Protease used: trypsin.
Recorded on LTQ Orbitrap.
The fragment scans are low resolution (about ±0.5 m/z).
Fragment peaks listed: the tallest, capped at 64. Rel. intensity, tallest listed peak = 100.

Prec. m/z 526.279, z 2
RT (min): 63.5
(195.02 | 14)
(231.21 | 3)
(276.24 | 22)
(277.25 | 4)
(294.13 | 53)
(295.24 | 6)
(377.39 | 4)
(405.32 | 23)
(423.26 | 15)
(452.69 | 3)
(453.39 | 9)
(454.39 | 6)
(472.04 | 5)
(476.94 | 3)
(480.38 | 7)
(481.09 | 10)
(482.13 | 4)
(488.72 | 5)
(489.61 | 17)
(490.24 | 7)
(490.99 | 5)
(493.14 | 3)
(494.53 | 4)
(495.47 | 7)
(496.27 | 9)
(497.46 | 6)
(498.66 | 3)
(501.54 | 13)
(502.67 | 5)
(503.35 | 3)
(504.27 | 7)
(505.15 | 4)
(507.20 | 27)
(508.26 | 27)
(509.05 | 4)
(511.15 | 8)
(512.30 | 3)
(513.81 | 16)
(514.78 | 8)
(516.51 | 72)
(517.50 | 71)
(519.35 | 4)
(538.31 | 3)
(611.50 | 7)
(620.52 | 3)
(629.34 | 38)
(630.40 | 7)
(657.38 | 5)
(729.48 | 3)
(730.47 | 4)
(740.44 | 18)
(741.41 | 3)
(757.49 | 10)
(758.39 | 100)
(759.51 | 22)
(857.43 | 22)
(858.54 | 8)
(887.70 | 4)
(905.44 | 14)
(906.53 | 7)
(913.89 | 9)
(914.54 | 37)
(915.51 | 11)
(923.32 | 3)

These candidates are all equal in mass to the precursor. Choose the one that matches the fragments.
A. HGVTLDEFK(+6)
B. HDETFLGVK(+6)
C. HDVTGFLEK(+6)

A

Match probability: 0.99
Ion assignments:
657.38	y5
758.39	y6
857.43	y7
914.54	y8
195.02	b2
294.13	b3
508.26	b5
740.44	y6-H2O
276.24	b3-H2O
490.24	b5-H2O
759.51	y6 iso1
858.54	y7 iso1
915.51	y8 iso1